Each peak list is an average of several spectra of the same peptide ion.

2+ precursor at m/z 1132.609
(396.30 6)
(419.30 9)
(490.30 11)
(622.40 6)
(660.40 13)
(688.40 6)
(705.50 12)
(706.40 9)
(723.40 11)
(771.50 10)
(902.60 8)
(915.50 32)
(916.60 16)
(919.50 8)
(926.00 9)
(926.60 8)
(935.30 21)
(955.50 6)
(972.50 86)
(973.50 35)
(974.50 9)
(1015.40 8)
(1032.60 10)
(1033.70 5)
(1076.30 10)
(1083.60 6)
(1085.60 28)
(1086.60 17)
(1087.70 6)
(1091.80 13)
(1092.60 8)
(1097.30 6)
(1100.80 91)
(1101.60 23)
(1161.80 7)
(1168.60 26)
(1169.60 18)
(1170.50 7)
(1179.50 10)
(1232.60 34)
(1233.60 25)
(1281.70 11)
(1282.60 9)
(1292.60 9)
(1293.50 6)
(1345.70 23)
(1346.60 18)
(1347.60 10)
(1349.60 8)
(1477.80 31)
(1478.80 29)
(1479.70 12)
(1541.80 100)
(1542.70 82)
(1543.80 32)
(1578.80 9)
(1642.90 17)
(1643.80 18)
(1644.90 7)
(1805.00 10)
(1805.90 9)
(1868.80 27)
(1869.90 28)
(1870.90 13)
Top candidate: LPANPETPVIM[+15.9949]IGPGTGIAPFR
Est. probability: 0.99
Calculated monoisotopic mass: 2263.2035 Da; Bonds covered: 12 of 21; From protein: Sulfite reductase [NADPH] flavoprotein alpha-component (cysJ, P38038); Residues: 447-468; Protein's organism: Escherichia coli; Residues whose order the peaks leave open: P2-N4, P5-E6, P8-V9, P14-T16, G17-I18, P20-R22
Fragment matches:
419.30: y3
490.30: y4
660.40: y6
915.50: y9
972.50: y10
1085.60: y11
1232.60: y12
1345.70: y13
1541.80: y15
771.50: y15^2
1642.90: y16
935.30: y18^2
1076.30: y21^2
396.30: b4
622.40: b6
723.40: b7
919.50: b9
1032.60: b10
1179.50: b11
1292.60: b12
1349.60: b13
955.50: y10-17
926.00: y18-18^2
1015.40: b10-17
916.60: y9 13C
973.50: y10 13C
1033.70: b10 13C
1086.60: y11 13C
1233.60: y12 13C
1293.50: b12 13C
1346.60: y13 13C
1542.70: y15 13C

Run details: Sample source (organism): Escherichia coli. Peptide fragmentation: CID. MS2 resolution: low (0.5 m/z tolerance).